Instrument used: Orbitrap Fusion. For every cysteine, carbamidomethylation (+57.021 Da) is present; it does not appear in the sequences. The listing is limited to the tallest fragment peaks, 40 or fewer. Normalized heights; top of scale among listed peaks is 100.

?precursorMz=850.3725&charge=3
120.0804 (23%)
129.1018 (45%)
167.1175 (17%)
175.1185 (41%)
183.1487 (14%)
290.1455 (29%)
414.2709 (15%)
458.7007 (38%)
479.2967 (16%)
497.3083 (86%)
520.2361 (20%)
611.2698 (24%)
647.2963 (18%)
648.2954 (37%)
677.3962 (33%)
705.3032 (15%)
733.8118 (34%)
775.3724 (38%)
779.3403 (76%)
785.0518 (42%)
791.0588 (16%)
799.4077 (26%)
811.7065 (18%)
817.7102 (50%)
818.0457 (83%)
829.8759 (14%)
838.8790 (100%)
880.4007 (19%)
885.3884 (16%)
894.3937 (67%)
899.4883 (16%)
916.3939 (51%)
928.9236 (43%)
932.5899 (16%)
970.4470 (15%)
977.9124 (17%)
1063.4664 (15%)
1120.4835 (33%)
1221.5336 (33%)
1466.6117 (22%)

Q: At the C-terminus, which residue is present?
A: R (arginine).

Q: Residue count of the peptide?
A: 22 residues long.

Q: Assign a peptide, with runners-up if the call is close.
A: KLTAT(ph)PT(ph)PLGGMTGFHMQTEDR
Confidence: fairly confident
Close rivals: KLT(ph)ATPT(ph)PLGGMTGFHMQTEDR (doubtful)

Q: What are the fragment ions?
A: 120.08 -> immonium F, 175.12 -> y1+, 290.15 -> y2+, 414.27 -> b4+, 458.70 -> y7++, 497.31 -> b5-H3PO4+, 520.24 -> y4+, 611.27 -> y10++, 648.30 -> y5+, 705.30 -> y12++, 733.81 -> y13++, 775.37 -> b7-H3PO4+, 779.34 -> y6+, 817.71 -> prec-H3PO4+++, 818.05 -> prec-H3PO4+++ iso1, 829.88 -> y15-H2O++, 838.88 -> y15++, 880.40 -> y16-H3PO4++, 916.39 -> y7+, 928.92 -> y17-H3PO4++, 977.91 -> y17++, 1063.47 -> y8+, 1120.48 -> y9+, 1221.53 -> y10+, 1466.61 -> y13+

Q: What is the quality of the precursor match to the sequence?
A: The theoretical m/z is 850.3704, which gives an error of +2.5 ppm.

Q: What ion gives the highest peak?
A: mz=838.8790; ion=y15++; description=the last 15 residues (PLGGMTGFHMQTEDR), charge 2+

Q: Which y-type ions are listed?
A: y1, y2, y4, y5, y6, y7, y8, y9, y10, y12, y13, y15 and y17.